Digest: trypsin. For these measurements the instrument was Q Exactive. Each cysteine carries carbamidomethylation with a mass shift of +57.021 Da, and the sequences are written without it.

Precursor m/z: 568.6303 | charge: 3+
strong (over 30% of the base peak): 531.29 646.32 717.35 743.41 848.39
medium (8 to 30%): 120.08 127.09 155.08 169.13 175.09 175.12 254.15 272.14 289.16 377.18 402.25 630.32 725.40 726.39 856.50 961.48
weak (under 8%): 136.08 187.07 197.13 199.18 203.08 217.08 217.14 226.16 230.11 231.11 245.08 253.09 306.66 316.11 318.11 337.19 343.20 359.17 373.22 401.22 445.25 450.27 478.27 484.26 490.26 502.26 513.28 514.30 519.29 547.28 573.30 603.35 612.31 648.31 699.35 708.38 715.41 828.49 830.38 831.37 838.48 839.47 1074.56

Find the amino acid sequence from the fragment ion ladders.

At charge 3+, a precursor m/z of 568.6303 gives a neutral mass of 1702.869 Da.

For the y series, read from the C-terminus and start from water plus a proton (19.018):
y1 175.12: +156.10 = R
y2 289.16: +114.04 = N
y3 402.25: +113.09 = L/I
y4 531.29: +129.04 = E
y5 646.32: +115.03 = D
y6 717.35: +71.03 = A
y7 848.39: +131.04 = M
y8 961.48: +113.09 = L/I
y9 1074.56: +113.08 = L/I
From the last y ion up to MH+: 629.32 = residues not identified by this step

b series, N-terminal end first, starting from the mass of a proton (1.007):
b2 155.08: +154.07 = a gap that fits G + P (order open)
b3 254.15: +99.07 = V
b4 401.22: +147.07 = F
b5 502.26: +101.04 = T
b6 630.32: +128.06 = Q
b7 743.41: +113.09 = L/I
b8 856.50: +113.09 = L/I

Together the steps give [154.07]VFTQLLMADELNR, with each open stretch written as its mass. L is written for L/I.

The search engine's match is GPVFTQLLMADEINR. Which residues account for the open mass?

The gap of 154.07 is GP, calculated 154.074.
The whole peptide comes to 1702.871 Da, against 1702.869 measured.

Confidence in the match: 0.99
Peak identities:
- y6, 717.35
- y7, 848.39
- y5, 646.32
- y4, 531.29
- b7, 743.41
- y3, 402.25
- b6, 630.32
- y8, 961.48
- y1, 175.12
- b7-H2O, 725.40
- b8, 856.50
- b2, 155.08
- immonium F, 120.08
- int(PV-CO), 169.13
- y2, 289.16
- y2-NH3, 272.14
- a2, 127.09
- int(MA-CO), 175.09
- b3, 254.15
- int(FTQ), 377.18
- b6-H2O, 612.31
- b5, 502.26
- b4, 401.22
- int(AD), 187.07
- int(FTQL), 490.26
- int(FTQ-H2O), 359.17
- y4-H2O, 513.28
- int(TQ), 230.11
- int(TQL), 343.20
- b8-NH3, 839.47
- a7, 715.41
- b8-H2O, 838.48
- a4, 373.22
- b5-H2O, 484.26
- y6-H2O, 699.35
- y9, 1074.56
- a8, 828.49
- a3, 226.16
- int(MA), 203.08
- int(ADE), 316.11
- int(MAD), 318.11
- int(DE), 245.08
- int(PVFT), 445.25
- int(PV), 197.13
- int(PVFTQ), 573.30
- y7-NH3, 831.37
- int(DE-CO), 217.08
- y7-H2O, 830.38